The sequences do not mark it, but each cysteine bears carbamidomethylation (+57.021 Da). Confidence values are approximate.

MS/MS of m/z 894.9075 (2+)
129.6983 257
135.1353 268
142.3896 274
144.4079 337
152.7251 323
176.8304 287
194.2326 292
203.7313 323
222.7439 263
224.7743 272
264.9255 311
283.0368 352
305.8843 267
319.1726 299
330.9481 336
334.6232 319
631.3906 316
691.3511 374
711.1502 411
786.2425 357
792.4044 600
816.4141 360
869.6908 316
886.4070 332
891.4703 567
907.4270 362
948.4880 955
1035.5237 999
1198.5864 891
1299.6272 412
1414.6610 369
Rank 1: GSTEDTYSGVTDCIRK
Estimated confidence: 0.99
Molecular formula: C72H117N21O30S
Bonds covered: 8 of 15
Source protein: Mitochondrial glutamate carrier 1 (slc25a22a, A0A671WQK7)
Species: Sparus aurata
Precursor neutral mass: 1787.800 Da
Ion assignments: 691.3511 is y5, 792.4044 is y6, 891.4703 is y7, 948.4880 is y8, 1035.5237 is y9, 1198.5864 is y10, 1299.6272 is y11, 1414.6610 is y12

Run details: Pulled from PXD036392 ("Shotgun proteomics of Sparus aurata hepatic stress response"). The analysed material came from Sparus aurata. Recorded for this sample: material: liver; trial: net handling; time: 45 days. Enzyme: trypsin. Acquired on Q Exactive.